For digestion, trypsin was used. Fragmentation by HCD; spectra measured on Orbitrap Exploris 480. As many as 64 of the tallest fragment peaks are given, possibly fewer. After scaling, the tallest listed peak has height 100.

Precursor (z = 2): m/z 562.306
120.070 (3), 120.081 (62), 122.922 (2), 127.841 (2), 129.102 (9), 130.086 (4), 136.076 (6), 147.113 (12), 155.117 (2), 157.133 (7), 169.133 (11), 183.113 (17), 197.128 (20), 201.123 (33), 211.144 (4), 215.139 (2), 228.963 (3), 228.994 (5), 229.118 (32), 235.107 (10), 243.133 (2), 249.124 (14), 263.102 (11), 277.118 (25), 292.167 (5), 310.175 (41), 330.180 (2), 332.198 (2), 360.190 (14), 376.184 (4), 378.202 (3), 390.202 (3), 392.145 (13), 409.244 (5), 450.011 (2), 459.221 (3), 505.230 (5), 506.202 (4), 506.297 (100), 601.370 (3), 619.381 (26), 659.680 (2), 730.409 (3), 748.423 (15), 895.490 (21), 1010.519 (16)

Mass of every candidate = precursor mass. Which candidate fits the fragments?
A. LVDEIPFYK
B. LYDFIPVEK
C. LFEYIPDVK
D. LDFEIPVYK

The answer is LDFEIPVYK, option D. The b and y ions that match come to 3 for A, 2 for B, 3 for C and 11 for D.

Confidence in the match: 0.99
Interpreted peaks:
| m/z | ion |
|---|---|
| 147.113 | y(1) |
| 310.175 | y(2) |
| 409.244 | y(3) |
| 506.297 | y(4) |
| 619.381 | y(5) |
| 748.423 | y(6) |
| 895.490 | y(7) |
| 1010.519 | y(8) |
| 229.118 | b(2) |
| 376.184 | b(3) |
| 505.230 | b(4) |
| 129.102 | y(1)-18 |
| 130.086 | y(1)-17 |
| 292.167 | y(2)-18 |
| 730.409 | y(6)-18 |
| 201.123 | a(2) |
| 169.133 | PV-28 internal |
| 197.128 | PV internal |
| 211.144 | IP internal |
| 215.139 | EI-28 internal |
| 235.107 | DF-28 internal |
| 243.133 | EI internal |
| 249.124 | FE-28 internal |
| 263.102 | DF internal |
| 277.118 | FE internal |
| 360.190 | PVY internal |
| 390.202 | FEI internal |
| 392.145 | DFE internal |
| 120.081 | imm(F) |
| 136.076 | imm(Y) |